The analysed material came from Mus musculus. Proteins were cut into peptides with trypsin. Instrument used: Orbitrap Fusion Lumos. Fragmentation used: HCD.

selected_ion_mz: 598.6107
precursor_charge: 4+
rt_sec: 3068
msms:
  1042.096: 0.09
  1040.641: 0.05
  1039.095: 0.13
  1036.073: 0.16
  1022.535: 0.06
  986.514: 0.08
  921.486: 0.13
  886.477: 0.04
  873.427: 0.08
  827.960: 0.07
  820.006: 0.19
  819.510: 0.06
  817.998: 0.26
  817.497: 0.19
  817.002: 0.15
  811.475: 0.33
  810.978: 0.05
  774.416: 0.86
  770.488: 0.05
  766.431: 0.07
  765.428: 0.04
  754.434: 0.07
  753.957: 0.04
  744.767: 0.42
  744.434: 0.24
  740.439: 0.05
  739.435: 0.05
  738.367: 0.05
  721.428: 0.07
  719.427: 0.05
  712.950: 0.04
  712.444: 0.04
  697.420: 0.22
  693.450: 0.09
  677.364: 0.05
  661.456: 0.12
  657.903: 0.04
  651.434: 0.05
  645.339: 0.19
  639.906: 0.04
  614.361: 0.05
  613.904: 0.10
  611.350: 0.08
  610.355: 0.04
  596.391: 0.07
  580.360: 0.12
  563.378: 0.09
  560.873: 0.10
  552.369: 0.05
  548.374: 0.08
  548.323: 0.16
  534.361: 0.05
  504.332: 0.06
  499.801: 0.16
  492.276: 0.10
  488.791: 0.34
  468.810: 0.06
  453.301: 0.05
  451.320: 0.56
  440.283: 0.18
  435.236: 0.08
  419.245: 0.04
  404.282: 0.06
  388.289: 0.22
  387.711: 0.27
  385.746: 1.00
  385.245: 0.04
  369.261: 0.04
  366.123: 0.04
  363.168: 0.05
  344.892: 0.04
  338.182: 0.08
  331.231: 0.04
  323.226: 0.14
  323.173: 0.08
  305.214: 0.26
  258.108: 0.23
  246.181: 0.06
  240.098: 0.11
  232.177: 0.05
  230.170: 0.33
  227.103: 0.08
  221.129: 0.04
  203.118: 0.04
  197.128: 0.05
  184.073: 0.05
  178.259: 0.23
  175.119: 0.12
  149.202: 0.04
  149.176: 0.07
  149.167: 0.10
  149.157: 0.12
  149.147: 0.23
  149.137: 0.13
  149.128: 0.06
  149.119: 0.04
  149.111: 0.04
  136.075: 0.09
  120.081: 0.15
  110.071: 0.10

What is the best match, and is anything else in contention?
(+304.21)-K(+304.21)AQALASDLDYRK(+304.21) (prob. 99%)

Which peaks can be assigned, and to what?
| m/z | ion |
|---|---|
| 451.320 | y1 |
| 770.488 | y3 |
| 385.746 | y3^2 |
| 499.801 | y5^2 |
| 827.960 | y12^2 |
| 369.261 | b1^2 |
| 468.810 | b3^2 |
| 504.332 | b4^2 |
| 560.873 | b5^2 |
| 596.391 | b6^2 |
| 639.906 | b7^2 |
| 697.420 | b8^2 |
| 753.957 | b9^2 |
| 811.475 | b10^2 |
| 136.075 | immonium Y |
| 305.214 | whole tag |

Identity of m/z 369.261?
The ion b1^2 gives the peak at m/z 369.261; it corresponds to the first residue (K), charge 2+.